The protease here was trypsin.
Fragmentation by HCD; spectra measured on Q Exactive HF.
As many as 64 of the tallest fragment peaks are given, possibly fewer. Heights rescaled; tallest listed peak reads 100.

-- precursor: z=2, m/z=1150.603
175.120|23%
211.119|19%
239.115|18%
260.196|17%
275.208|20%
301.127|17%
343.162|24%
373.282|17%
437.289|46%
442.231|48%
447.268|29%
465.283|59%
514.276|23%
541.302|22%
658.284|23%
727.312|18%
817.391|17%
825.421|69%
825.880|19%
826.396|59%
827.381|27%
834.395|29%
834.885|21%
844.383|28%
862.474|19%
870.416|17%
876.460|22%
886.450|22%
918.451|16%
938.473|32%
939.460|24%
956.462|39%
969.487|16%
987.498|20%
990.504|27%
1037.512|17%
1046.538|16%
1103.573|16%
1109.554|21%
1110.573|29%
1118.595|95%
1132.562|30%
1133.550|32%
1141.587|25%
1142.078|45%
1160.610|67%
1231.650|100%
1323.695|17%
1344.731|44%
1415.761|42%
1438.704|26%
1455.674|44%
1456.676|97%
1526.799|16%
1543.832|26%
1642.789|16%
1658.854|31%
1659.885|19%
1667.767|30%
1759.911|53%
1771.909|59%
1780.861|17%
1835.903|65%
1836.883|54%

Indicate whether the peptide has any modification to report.
None.

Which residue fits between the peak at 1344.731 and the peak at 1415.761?
Observed difference: 71.030. Matching residue: alanine (A). Residue mass: 71.037.

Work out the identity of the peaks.
1231.650 = y12+; 1160.610 = y11+; 1759.911 = y17+; 442.231 = b4+; 1142.078 = prec-NH3++; 1344.731 = y13+; 1415.761 = y14+; 956.462 = b9+; 1658.854 = y16+; 990.504 = y9+; 1543.832 = y15+; 1141.587 = prec-H2O++; 343.162 = int(DIN); 876.460 = y8+; 541.302 = b5+; 275.208 = y2+; 1526.799 = y15-NH3+

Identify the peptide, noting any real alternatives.
VDINVTDQAIAGLNGMQLGDKK
Chance of being right: 99%

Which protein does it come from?
Splicing factor U2AF 65 kDa subunit (U2AF2, P26368), residues 308 to 329.

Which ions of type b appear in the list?
b4, b5 and b9.